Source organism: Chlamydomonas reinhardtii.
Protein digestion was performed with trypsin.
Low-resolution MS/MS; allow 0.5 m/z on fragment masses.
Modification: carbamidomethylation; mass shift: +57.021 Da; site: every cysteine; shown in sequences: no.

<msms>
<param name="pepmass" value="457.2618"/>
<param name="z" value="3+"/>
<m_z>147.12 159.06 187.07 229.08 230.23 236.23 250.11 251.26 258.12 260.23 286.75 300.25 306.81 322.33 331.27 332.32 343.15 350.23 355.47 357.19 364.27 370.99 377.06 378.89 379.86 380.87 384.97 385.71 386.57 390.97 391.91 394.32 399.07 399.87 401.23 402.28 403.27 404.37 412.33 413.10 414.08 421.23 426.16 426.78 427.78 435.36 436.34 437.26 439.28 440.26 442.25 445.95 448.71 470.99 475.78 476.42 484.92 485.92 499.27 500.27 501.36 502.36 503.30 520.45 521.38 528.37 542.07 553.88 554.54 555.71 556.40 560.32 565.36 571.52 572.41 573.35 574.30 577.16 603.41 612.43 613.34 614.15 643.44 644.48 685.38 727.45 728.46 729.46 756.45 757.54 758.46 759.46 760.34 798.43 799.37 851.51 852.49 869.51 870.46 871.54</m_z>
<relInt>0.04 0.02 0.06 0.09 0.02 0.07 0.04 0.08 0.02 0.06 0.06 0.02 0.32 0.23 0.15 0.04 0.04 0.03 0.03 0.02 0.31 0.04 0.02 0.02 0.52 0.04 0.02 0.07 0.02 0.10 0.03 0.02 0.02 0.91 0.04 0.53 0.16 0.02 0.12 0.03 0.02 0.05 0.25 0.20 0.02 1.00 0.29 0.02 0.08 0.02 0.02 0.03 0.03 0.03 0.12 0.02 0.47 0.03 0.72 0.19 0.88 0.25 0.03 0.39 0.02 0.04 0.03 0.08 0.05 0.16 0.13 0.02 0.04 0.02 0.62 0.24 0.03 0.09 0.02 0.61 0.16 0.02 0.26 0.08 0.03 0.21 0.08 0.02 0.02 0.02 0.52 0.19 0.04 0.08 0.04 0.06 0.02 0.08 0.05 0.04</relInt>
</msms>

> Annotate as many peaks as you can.
y1+ +K 147.12
y2+ +L 260.23
y3+ +A 331.27
y4+ +A 402.28
y5+ +V 501.36
y6+ +A 572.41
y6++ 286.75
y7+ +A 643.44
y7++ 322.33
y8+ +D 758.46
y8++ 379.86
b4+ 499.27
b5++ +L 306.81
b6+ +D 727.45
b6++ 364.27
b7+ +A 798.43
b7++ 399.87
b8+ +A 869.51
b8++ 435.36
b9++ +V 484.92
b10++ +A 520.45
b11++ +A 555.71
b7-H2O++ 390.97
b8-H2O++ 426.16
b9-H2O++ 475.78
b12++ or b5+ 612.43
y4+ 13C 403.27
b4+ 13C 500.27
y5+ 13C 502.36
y6+ 13C 573.35
y7+ 13C 644.48
b6+ 13C 728.46
y8+ 13C 759.46
b7+ 13C 799.37
b8+ 13C 870.46

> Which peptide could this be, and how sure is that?
  RQDVLDAAVAALK | very strong

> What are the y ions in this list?
y1, y2, y3, y4, y5, y6, y7 and y8.

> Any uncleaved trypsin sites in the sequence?
Yes, 1; the enzyme did not cut after R1.

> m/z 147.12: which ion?
Identity of m/z 147.12: y1+ - the last residue (K), charge 1+.